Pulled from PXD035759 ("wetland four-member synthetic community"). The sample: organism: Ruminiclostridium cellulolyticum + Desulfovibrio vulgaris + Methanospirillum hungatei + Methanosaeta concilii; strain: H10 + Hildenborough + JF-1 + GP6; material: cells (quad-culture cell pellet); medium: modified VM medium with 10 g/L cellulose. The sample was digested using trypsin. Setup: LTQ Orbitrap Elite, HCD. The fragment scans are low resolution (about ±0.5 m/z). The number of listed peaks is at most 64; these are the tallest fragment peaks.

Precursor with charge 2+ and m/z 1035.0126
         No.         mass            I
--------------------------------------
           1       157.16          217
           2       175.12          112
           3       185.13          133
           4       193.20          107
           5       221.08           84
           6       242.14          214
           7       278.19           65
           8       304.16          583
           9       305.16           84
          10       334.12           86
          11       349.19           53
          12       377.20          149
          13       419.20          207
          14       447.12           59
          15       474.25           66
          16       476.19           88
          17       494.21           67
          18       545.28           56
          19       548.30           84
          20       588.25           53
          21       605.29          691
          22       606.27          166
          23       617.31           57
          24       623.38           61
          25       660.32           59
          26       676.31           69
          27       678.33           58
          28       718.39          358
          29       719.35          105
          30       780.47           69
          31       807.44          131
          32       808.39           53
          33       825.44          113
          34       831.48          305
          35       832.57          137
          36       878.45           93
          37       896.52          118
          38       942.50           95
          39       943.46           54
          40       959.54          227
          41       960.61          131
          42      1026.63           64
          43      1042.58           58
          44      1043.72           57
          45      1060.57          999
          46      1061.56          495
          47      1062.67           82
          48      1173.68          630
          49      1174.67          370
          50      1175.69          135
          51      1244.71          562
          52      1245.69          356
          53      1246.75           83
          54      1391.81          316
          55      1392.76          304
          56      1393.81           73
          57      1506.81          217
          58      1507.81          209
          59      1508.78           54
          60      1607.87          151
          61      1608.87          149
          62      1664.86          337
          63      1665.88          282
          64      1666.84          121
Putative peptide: ALGYGTDFAITQLLGEDER (99%)
PTMs: none
Formula: C91H141N23O32
Error: -0.3 ppm
Matched intensity: 85%
Source protein: DNA-directed RNA polymerase subunit beta (rpoB, B8I5N2)
Protein's organism: Ruminiclostridium cellulolyticum
Precursor neutral mass: 2068.011 Da
Annotation:
m/z 1060.57: y9
m/z 605.29: y5
m/z 1173.68: y10
m/z 304.16: y2
m/z 1244.71: y11
m/z 1061.56: y9 13C
m/z 1174.67: y10 13C
m/z 718.39: y6
m/z 1245.69: y11 13C
m/z 1664.86: y15
m/z 1391.81: y12
m/z 831.48: y7
m/z 1392.76: y12 13C
m/z 1665.88: y15 13C
m/z 959.54: y8
m/z 157.16: a2 or y1-H2O
m/z 1506.81: y13
m/z 242.14: b3
m/z 1507.81: y13 13C
m/z 419.20: y3
m/z 606.27: y5 13C
m/z 1607.87: y14
m/z 1608.87: y14 13C
m/z 377.20: a4
m/z 832.57: y7 13C
m/z 185.13: b2
m/z 807.44: b8-H2O
m/z 960.61: y8 13C
m/z 896.52: b9
m/z 825.44: b8
m/z 175.12: y1
m/z 719.35: y6 13C
m/z 942.50: y8-NH3
m/z 878.45: b9-H2O
m/z 548.30: y4
m/z 660.32: b7-H2O
m/z 678.33: b7
m/z 1042.58: y9-H2O
m/z 545.28: b6-H2O
m/z 943.46: y8-NH3 13C
m/z 588.25: y5-NH3